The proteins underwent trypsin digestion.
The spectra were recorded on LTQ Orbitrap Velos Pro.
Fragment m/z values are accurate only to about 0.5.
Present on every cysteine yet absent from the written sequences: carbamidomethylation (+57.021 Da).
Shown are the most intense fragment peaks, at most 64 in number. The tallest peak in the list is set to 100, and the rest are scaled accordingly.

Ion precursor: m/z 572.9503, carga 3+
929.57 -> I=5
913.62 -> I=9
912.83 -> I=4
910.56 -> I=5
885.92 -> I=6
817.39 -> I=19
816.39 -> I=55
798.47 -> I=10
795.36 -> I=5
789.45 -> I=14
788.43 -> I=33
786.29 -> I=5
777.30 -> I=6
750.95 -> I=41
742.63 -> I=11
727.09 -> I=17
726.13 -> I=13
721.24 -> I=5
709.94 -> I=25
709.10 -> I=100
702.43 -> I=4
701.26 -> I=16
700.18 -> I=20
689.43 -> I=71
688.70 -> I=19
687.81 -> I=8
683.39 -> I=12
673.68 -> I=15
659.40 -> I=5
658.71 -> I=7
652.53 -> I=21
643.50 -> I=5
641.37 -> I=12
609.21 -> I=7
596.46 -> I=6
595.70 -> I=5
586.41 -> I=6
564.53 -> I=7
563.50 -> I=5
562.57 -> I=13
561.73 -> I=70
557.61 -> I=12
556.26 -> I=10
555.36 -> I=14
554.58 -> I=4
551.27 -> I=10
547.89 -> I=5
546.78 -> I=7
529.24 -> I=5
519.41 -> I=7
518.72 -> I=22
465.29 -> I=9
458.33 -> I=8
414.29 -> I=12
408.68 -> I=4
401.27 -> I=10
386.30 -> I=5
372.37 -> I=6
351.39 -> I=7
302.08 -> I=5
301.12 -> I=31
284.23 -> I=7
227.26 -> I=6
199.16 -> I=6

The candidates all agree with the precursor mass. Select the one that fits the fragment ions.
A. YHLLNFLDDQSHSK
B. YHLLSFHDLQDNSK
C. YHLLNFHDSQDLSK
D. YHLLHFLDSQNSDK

YHLLNFLDDQSHSK, option A.

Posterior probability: 99%
What each peak is: y4 458.33 | y5 +Q 586.41 | y7 +DD 816.39 | y7++ 408.68 | y8 +L 929.57 | y8++ 465.29 | y10++ +NF 595.70 | y11++ +L 652.53 | y12++ +L 709.10 | b2 +YH 301.12 | b3 +L 414.29 | b5 +LN 641.37 | b6 +F 788.43 | b12++ 742.63 | y6-H2O 683.39 | a3 386.30 | b6 M+1 789.45 | y7 M+1 817.39